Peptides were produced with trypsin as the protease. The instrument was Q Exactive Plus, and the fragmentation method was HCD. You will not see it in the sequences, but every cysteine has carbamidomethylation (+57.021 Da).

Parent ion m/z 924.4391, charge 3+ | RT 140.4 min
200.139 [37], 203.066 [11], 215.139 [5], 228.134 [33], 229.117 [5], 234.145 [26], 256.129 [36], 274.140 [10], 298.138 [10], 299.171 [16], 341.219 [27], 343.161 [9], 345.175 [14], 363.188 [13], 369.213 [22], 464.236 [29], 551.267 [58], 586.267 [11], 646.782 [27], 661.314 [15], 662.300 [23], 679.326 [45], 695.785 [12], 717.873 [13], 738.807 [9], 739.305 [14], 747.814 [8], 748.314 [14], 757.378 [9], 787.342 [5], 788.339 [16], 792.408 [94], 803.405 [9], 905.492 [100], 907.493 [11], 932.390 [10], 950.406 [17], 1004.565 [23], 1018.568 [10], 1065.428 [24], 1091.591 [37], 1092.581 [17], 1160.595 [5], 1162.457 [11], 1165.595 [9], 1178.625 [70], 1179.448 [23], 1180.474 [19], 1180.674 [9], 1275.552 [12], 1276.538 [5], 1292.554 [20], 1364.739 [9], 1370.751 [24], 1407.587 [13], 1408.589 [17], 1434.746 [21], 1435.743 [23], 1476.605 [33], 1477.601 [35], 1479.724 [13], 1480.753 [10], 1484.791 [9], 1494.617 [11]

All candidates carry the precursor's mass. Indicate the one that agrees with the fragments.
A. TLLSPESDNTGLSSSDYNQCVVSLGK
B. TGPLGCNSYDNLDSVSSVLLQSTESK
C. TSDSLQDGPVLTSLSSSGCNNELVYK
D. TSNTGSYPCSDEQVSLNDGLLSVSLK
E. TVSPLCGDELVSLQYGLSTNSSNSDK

B, namely TGPLGCNSYDNLDSVSSVLLQSTESK. Matched b and y ions per candidate: 1 for A, 20 for B, 0 for C, 0 for D and 0 for E.

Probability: 99%
Assignments:
internal-DS: 203.07
a3: 228.13
internal-LD: 229.12
y2: 234.15
b3: 256.13
internal-SVS: 274.14
a4: 341.22
internal-DNL: 343.16
y3-H2O: 345.18
y3: 363.19
b4: 369.21
y4: 464.24
y5: 551.27
b6: 586.27
y6-H2O: 661.31
y6-NH3: 662.30
y6: 679.33
b8: 787.34
y7: 792.41
y8: 905.49
b9-H2O: 932.39
b9: 950.41
y9: 1004.57
b10: 1065.43
y10: 1091.59
b11-NH3: 1162.46
y11: 1178.63
b12: 1292.55
y13: 1364.74
b13: 1407.59
b13 13C: 1408.59
b14-H2O: 1476.61
b14-NH3: 1477.60
b14: 1494.62